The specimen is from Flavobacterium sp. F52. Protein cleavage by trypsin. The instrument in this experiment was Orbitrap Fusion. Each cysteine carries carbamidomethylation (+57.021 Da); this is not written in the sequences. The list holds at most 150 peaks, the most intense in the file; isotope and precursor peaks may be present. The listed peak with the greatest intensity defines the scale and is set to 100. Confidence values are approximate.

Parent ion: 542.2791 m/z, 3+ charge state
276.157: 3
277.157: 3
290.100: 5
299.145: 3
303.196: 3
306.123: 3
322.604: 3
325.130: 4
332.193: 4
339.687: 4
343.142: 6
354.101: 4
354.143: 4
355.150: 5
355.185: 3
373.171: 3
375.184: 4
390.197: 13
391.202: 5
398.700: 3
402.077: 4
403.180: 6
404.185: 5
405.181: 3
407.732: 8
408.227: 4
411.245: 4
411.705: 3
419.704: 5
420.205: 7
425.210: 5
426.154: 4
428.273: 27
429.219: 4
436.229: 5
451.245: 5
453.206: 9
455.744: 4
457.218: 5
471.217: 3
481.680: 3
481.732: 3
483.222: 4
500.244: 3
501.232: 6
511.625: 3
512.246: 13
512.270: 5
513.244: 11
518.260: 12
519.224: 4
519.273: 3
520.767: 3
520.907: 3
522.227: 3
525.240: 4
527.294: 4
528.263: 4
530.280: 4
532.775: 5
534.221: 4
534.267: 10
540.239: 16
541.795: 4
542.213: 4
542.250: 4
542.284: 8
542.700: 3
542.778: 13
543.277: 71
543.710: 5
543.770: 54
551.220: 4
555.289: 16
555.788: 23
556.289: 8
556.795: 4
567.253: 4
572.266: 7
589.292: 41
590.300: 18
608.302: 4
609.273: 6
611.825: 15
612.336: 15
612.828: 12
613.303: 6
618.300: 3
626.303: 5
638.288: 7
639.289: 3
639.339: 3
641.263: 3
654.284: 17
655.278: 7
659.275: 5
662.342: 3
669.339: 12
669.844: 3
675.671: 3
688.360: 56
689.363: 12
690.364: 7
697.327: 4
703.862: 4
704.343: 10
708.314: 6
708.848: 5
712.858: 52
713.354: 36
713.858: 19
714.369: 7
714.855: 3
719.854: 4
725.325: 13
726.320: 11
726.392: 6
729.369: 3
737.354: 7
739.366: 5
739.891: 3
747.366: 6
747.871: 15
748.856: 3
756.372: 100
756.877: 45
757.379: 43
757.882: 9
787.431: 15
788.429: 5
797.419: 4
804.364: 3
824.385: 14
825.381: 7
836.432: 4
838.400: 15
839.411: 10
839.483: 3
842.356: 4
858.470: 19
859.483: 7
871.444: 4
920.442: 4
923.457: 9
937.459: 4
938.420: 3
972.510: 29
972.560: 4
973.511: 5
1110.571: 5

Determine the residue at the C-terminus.
Lysine, symbol K.

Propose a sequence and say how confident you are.
  LSSDLHNAVVAQNEK 0.99

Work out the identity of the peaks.
276.16 y2, 390.20 y3, 518.26 y4, 589.29 y5, 688.36 y6, 787.43 y7, 858.47 y8, 972.51 y9, 555.29 y10++, 611.83 y11++, 669.34 y12++, 712.86 y13++, 756.37 y14++, 403.18 b4, 838.40 b8, 419.70 b8++, 937.46 b9, 373.17 y3-NH3, 500.24 y4-H2O, 501.23 y4-NH3, 572.27 y5-NH3, 703.86 y13-H2O++, 704.34 y13-NH3++, 747.37 y14-H2O++, 747.87 y14-NH3++, 375.18 b7-H2O++, 920.44 b9-NH3, 436.23 internal-LHNA, 453.21 internal-SDLH, 391.20 y3 iso1, 590.30 y5 iso1, 669.84 y12++ iso1, 689.36 y6 iso1, 690.36 y6 iso2, 713.35 y13++ iso1, 713.86 y13++ iso2, 756.88 y14++ iso1, 757.38 y14++ iso2, 757.88 y14++ iso3, 788.43 y7 iso1, 839.41 b8 iso1, 973.51 y9 iso1

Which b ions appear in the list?
b4, b8 and b9.

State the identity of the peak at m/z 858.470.
At m/z 858.470: y8, corresponding to the last 8 residues (AVVAQNEK), charge 1+.